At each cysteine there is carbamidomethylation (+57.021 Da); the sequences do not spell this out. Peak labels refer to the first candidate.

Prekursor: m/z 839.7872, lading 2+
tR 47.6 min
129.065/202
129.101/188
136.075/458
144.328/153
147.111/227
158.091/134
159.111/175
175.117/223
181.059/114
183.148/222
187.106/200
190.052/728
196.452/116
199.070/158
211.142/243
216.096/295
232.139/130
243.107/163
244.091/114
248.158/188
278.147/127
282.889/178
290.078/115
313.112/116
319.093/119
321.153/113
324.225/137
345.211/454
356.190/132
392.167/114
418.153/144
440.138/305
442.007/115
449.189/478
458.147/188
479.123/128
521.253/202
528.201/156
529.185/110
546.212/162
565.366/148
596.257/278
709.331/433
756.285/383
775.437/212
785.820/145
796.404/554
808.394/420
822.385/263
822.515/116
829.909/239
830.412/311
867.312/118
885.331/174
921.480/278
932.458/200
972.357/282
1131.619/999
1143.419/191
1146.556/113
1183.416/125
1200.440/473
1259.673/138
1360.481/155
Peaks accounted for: 175.117 -> y1 +R; 232.139 -> y2 +G; 392.167 -> y3 +C; 449.189 -> y4 +G; 596.257 -> y5 +F; 756.285 -> y6 +C; 885.331 -> y7 +E; 972.357 -> y8 +S; 1143.419 -> y10 +GN; 1200.440 -> y11 +G; 1360.481 -> y12 +C; 190.052 -> b1 +[Acetyl]-M[Oxidation]; 319.093 -> b2 +E; 479.123 -> b3 +C; 158.091 -> y1-NH3; 867.312 -> y7-H2O; 1183.416 -> y11-NH3
What it could be: {"[Acetyl]-M[Oxidation]ECGGNSECFGCGR": "99%"}
Molecular formula: C62H95N21O26S4; Error: -2.5 ppm; Explained intensity: 29%; Bonds covered: 12 of 13; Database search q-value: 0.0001; Taxon: Sparus aurata; Neutral mass: 1677.560 Da; Residues whose order the peaks leave open: G5-N6

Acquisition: Organism of origin: Sparus aurata. Sample details: material: skin mucus; treatment: repeated net-handling. Proteolysis was carried out with trypsin. Instrument for these spectra: Q Exactive.